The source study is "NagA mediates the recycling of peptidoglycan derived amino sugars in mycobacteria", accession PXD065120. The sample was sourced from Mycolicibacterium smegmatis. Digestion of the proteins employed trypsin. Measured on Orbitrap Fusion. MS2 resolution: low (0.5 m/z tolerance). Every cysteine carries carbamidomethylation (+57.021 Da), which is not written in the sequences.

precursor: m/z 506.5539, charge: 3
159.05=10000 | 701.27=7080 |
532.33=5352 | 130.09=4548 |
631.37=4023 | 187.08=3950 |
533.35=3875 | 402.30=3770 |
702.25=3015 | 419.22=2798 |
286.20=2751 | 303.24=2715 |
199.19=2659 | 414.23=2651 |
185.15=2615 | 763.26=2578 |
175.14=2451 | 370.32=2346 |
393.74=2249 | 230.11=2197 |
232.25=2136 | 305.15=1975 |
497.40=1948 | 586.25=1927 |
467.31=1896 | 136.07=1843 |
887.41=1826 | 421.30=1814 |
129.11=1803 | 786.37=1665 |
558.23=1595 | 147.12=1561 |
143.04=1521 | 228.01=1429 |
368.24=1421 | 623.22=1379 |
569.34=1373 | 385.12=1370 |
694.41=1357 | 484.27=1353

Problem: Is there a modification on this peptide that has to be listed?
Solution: Negative.

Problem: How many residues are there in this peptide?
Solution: A total of 13 residues.

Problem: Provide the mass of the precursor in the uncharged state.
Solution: 1516.640 Da, found by subtracting 1.00728 from the m/z and multiplying the difference by 3.

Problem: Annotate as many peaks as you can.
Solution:
- y1, 175.14
- b2, 230.11
- y2-17, 286.20
- y2, 303.24
- y3, 402.30
- b4-18, 414.23
- b9-18^2+, 484.27
- y4, 533.35
- b5, 569.34
- y5-17, 631.37
- y6, 763.26

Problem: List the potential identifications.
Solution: DNMAHSVDDMVQR
Match confidence: 0.99

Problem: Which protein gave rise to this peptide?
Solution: Protein translocase subunit SecA 1 (secA1, P71533), residues 185 to 197.

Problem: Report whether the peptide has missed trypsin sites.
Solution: No.